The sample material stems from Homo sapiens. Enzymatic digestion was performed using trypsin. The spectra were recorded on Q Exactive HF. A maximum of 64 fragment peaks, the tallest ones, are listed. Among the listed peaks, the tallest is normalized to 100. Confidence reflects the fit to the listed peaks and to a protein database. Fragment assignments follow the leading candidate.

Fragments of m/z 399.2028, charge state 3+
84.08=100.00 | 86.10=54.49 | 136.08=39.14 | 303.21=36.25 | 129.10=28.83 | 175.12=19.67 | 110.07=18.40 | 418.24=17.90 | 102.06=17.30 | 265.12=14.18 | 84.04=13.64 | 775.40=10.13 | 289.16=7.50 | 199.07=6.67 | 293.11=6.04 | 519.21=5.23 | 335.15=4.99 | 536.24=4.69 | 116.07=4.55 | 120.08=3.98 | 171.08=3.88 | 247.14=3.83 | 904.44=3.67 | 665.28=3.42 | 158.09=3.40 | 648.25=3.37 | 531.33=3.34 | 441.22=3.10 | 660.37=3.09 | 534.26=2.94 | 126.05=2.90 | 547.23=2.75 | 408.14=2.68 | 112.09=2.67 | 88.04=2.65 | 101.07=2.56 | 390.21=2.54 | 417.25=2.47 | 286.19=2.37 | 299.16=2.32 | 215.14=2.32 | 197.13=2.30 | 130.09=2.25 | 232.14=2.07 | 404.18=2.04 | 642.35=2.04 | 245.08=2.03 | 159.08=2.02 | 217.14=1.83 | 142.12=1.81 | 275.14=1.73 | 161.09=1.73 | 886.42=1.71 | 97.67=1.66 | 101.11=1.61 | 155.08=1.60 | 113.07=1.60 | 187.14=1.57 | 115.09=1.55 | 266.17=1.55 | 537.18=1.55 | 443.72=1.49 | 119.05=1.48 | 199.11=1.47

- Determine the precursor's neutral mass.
  Neutral mass = 3 × (m/z − 1.00728) = 1194.587 Da.

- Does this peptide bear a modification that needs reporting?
  Yes: deamidation on N7.

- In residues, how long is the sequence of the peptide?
  9 residues in total.

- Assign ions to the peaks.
  y_1 175.12; y_2 303.21; y_3 418.24; y_4 531.33; y_4++ 266.17; y_5 660.37; y_6 775.40; y_7 904.44; y_8++ 534.26; b_4 536.24; b_5 665.28; y_1-NH3 158.09; y_2-NH3 286.19; y_5-H2O 642.35; y_7-H2O 886.42; y_7-H2O++ 443.72; b_2-NH3 275.14; b_3-NH3 404.18; b_4-NH3 519.21; b_5-NH3 648.25; a_1 101.11; int. ED 245.08; int. YE-CO 265.12; int. YE 293.11; int. YED 408.14; int. YEDE 537.18; immonium E-H2O 84.04; immonium K-NH3 84.08; immonium L/I 86.10; immonium D 88.04; immonium E 102.06; immonium R-NH3 112.09; immonium Y 136.08

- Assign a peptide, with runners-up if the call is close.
  KYEDEIN[+0.9840]KR - almost certain

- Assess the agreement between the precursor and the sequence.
  The error is -1.2 ppm, given a calculated m/z of 399.2033.